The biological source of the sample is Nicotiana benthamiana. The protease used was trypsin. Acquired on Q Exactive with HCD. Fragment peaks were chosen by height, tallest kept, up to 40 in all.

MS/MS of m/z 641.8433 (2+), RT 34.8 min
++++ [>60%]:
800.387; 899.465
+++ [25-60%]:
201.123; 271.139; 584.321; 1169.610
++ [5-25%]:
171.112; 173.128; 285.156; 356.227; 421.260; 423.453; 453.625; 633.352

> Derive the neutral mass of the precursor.
A neutral mass of 1281.672 Da follows from (m/z − 1.00728) × 2.

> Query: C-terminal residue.
Arginine (R)

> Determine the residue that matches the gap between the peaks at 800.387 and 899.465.
Observed 99.078, residue mass 99.068, matched to valine (V).

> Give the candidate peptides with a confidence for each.
LGGGVVSEYFVR (0.99)

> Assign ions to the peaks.
421.260 y_3
584.321 y_4
800.387 y_6
899.465 y_7
1169.610 y_11
171.112 b_2
285.156 b_4
271.139 GGGV internal